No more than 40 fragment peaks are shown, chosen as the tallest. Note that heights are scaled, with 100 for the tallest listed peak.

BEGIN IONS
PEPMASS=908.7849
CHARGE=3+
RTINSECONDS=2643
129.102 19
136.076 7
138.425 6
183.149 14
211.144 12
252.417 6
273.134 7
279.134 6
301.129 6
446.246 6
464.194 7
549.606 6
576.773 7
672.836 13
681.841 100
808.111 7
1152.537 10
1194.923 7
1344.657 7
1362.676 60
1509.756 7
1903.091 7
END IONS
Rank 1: SGVLIGFDPDFVDDVPLYWQQWK
Probability: 60%
Next best: something unlisted (40%)
Neutral mass: 2723.333 Da
Explained peaks:
y1-H2O: 129.102
Y immonium: 136.076
int PL-CO: 183.149
int PL: 211.144
y10-H2O 2+: 672.836
y10 2+: 681.841
b13-H2O: 1344.657
b13: 1362.676

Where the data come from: Peptides were generated by digestion with trypsin. The peptide ions were fragmented by HCD; the mass spectrometer was Q Exactive.